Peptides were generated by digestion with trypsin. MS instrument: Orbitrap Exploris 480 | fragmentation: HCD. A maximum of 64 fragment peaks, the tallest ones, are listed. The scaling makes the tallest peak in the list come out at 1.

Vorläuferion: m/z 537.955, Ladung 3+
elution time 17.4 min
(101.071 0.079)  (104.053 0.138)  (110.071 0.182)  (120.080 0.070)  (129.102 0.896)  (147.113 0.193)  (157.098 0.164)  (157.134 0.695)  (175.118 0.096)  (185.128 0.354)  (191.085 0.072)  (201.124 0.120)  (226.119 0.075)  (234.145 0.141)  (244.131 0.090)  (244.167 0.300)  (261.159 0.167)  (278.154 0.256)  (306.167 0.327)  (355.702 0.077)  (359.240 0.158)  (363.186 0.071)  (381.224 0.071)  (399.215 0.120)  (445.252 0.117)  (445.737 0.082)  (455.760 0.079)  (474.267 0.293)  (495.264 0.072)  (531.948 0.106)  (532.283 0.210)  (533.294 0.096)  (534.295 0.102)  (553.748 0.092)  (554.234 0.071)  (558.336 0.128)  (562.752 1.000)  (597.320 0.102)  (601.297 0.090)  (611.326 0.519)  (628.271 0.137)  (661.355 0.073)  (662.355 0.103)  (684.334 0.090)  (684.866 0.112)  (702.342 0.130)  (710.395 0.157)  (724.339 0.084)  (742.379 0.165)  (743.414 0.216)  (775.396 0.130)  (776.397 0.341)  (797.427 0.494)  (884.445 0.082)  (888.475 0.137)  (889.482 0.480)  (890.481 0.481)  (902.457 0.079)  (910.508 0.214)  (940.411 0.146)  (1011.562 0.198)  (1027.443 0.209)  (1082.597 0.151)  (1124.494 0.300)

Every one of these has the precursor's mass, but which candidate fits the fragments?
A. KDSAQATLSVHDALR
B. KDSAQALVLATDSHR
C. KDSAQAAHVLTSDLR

A fits best. Number of matched b and y ions: 19 for A, 8 for B and 7 for C.

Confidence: 0.99
Peak annotations: 101.07 Imm-Q | 110.07 Imm-H | 175.12 y1+ | 226.12 b2-H2O+ | 244.13 b2+ | 306.17 y5++ | 355.70 y6++ | 359.24 y3+ | 399.22 y7++ | 455.76 y8++ | 474.27 y4+ | 531.95 precursor-H2O+++ | 532.28 precursor-NH3+++ | 533.29 y10-NH3++ | 597.32 y11-NH3++ | 601.30 b6+ | 611.33 y5+ | 684.33 b7-H2O+ | 684.87 y13++ | 702.34 b7+ | 710.40 y6+ | 742.38 y14++ | 797.43 y7+ | 884.45 b9-H2O+ | 902.46 b9+ | 910.51 y8+ | 1011.56 y9+ | 1082.60 y10+
Further peaks fit a co-eluting peptide: GVISMPSSENDNPHK [z=3] - 147.11 y1+ | 157.10 b2+ | 381.22 y3+ | 495.26 y4+ | 724.34 y6+ | 940.41 y8+ | 1027.44 y9+ | 1124.49 y10+